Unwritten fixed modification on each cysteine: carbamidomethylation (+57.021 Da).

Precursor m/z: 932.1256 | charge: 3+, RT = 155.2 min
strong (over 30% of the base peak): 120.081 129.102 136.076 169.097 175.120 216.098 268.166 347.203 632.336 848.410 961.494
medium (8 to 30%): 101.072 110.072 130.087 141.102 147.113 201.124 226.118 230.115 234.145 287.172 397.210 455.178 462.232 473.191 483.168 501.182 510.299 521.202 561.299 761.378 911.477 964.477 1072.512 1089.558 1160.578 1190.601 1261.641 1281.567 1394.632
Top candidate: (carb)-VSGAQEMVSSAKDTVATQLSEAVDATR (confidence 90%)
PTMs: carbamylation on the N-terminus; Chemical formula: C113H192N34O46S; Backbone bonds with an ion: 12 of 26; Protein match: Perilipin-3 (PLIN3, O60664); Residues: 129-155; Species: Homo sapiens; Observed mass: 2793.355 Da; Residues whose order the peaks leave open: V1-S2, G3-V15, A25-T26
Marked peaks: immonium Q (101.072); y1 (175.120); int. SGA (216.098); b2 (230.115); int. SAK (287.172); y3 (347.203); y4 (462.232); y5 (561.299); y6 (632.336); y7 (761.378); y8 (848.410); y9 (961.494); y10 (1089.558); y11 (1190.601); y12 (1261.641)

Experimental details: Taxon: Homo sapiens. Sample details: material: peripheral blood mononuclear cells; treatment: inflammatory stimulation; extract: cytoplasmic protein fraction; method: Q Exactive, shotgun LC-MS/MS. The peptides result from digestion with trypsin. Fragmentation = HCD.